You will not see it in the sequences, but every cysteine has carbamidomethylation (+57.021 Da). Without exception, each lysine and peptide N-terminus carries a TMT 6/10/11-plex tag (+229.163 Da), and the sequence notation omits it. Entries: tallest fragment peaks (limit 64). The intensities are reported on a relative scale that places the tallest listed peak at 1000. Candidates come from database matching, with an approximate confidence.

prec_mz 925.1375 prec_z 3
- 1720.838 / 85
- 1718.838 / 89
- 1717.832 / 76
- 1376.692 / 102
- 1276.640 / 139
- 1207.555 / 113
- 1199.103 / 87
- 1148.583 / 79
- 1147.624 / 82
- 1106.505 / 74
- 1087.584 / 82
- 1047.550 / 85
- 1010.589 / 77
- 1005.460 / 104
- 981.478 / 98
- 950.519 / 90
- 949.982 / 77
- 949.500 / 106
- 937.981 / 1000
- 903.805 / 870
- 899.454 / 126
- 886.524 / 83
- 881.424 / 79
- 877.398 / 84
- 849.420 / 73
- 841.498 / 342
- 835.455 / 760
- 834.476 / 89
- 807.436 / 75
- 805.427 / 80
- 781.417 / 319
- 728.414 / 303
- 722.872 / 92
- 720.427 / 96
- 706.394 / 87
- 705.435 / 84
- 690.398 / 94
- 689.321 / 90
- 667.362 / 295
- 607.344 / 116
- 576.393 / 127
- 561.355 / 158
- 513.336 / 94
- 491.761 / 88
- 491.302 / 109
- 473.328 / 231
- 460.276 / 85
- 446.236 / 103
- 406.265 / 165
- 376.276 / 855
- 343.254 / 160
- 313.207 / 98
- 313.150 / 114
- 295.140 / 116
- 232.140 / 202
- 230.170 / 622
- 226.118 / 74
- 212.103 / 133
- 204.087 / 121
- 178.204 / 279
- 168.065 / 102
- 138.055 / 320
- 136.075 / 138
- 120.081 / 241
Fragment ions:
  120.081 F immonium
  230.170 intact tag
  376.276 y1+
  460.276 b2-CH4SO+
  576.393 y3+
  607.344 b3-CH4SO+
  667.362 y9++
  705.435 y4+
  720.427 b4-CH4SO+
  781.417 y11++
  834.476 y5+
  835.455 b5-CH4SO+
  899.454 b5+
  903.805 p-CH4SO+++
  937.981 y14++
  949.500 y6+
  1148.583 b8-CH4SO+
  1199.103 y18++
  1376.692 b10-CH4SO+
Best hit: M[+15.9949]FFLDPTDLDVERDEETVK [99%]
Mods: oxidation on M1
Molecular formula: C117[13C]8H195N25[15N]2O41S
Precursor mass error: -1.0 ppm
Explained intensity: 52%
Bond coverage: 9 of 18
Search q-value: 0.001
From protein: Serine/threonine-protein kinase D3 (Prkd3, Q8K1Y2)
Residues: 370-388
Organism: Mus musculus
Measured neutral mass: 2772.391 Da
Residues whose order the peaks leave open: F2-D5, P6-D8, L9-D10, V11-R13, T17-V18

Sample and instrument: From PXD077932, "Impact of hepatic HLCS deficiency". The sample originates from Mus musculus. Experimental condition: run type: fraction series; material: liver; genotype: Hlcs floxed; time: 24 h fasted; tmt mix: eGFP-injected control and iCre-injected Hlcs liver knockout; fraction: 1. The digestion used trypsin. Acquisition details: instrument Orbitrap Fusion Lumos, fragmentation HCD.